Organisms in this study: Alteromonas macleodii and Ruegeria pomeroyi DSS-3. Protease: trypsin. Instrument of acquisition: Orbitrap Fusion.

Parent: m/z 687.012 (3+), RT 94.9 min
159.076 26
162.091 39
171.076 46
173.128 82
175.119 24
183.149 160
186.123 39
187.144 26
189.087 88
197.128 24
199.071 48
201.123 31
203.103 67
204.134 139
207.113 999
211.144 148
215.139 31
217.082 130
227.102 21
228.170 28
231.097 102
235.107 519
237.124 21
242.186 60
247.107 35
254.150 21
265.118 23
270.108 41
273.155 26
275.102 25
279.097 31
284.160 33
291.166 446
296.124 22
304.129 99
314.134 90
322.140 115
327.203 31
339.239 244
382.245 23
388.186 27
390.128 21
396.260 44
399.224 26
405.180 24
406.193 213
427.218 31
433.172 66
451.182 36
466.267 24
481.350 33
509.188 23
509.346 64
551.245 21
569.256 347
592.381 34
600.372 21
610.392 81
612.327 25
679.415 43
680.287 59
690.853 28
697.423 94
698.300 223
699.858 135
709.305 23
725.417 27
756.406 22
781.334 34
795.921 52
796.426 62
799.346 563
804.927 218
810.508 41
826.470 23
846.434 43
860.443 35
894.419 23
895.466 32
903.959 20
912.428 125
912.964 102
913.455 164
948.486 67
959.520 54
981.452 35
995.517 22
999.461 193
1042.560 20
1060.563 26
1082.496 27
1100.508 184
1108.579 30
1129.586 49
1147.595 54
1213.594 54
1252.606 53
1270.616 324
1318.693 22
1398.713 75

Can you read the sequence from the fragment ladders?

The precursor m/z of 687.012 at charge 3+ translates to a neutral mass of 2058.014 Da.

Reading from the C-terminal end, the y series starts at water plus a proton (19.018):
y2 204.134: +185.116 = a mass that would fit G + K
y3 291.166: +87.032 = S
y4 406.193: +115.027 = D
y5 569.256: +163.063 = Y
y6 698.300: +129.044 = E
y7 799.346: +101.046 = T
y8 912.428: +113.082 = L/I
y9 999.461: +87.033 = S
y10 1100.508: +101.047 = T
y11 1213.594: +113.086 = L/I
y12 1270.616: +57.022 = G
y13 1398.713: +128.097 = K
Last y -> MH+ (whole peptide): 660.31 = a gap, not read here

b series, reading in from the N-terminus, initial value a proton (1.007):
b2 235.107: +234.100 = a mass that would fit A + Y, or F + S, or H + P
b3 322.140: +87.033 = S
b4 451.182: +129.042 = E
b? 846.434: +395.252 = a gap, not read here
b? 959.520: +113.086 = L/I
b? 1060.563: +101.043 = T
b? 1147.595: +87.032 = S

From b 451.182, y 1398.713 and the neutral mass: 210.13 = a mass that would fit L/I + P

Result: [234.100 Da]SE[210.13 Da]KGLTSLTEYDS[185.116 Da], incomplete where a mass is shown. I and L are not distinguished.

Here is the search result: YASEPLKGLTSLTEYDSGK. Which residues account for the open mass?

234.100: YA, 234.100 by calculation
210.13: PL, 210.137 by calculation
185.116: GK, 185.116 by calculation
The peptide's calculated mass is 2058.016 Da.

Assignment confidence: 0.99
Identified fragments:
* 204.13 = y2
* 291.17 = y3
* 406.19 = y4
* 569.26 = y5
* 698.30 = y6
* 799.35 = y7
* 912.43 = y8
* 999.46 = y9
* 1100.51 = y10
* 1213.59 = y11
* 1270.62 = y12
* 1398.71 = y13
* 699.86 = y13^2
* 756.41 = y14^2
* 804.93 = y15^2
* 912.96 = y17^2
* 948.49 = y18^2
* 235.11 = b2
* 322.14 = b3
* 451.18 = b4
* 846.43 = b8
* 959.52 = b9
* 1060.56 = b10
* 1147.60 = b11
* 186.12 = y2-18
* 273.16 = y3-18
* 388.19 = y4-18
* 551.25 = y5-18
* 680.29 = y6-18
* 781.33 = y7-18
* 894.42 = y8-18
* 981.45 = y9-18
* 1082.50 = y10-18
* 1252.61 = y12-18
* 690.85 = y13-18^2
* 795.92 = y15-18^2
* 860.44 = y16-18^2
* 903.96 = y17-18^2
* 304.13 = b3-18
* 433.17 = b4-18
* 1042.56 = b10-18
* 1129.59 = b11-18
* 207.11 = a2
* 159.08 = internal-AS
* 171.08 = internal-TS-18
* 173.13 = internal-SL-28
* 183.15 = internal-PL-28
* 187.14 = internal-LT-28
* 189.09 = internal-TS
* 197.13 = internal-LT-18
* 199.07 = internal-SE-18
* 201.12 = internal-SL
* 203.10 = internal-TE-28
* 211.14 = internal-PL
* 215.14 = internal-LT
* 217.08 = internal-SE
* 227.10 = internal-EP
* 231.10 = internal-TE
* 242.19 = internal-LK
* 279.10 = internal-YD
* 296.12 = internal-SEP-18
* 314.13 = internal-SEP
* 339.24 = internal-PLK
* 396.26 = internal-PLKG
* 427.22 = internal-SEPL
* 509.19 = internal-TEYD
* 509.35 = internal-PLKGL
* 610.39 = internal-PLKGLT
* 796.43 = y15-18^2 M+1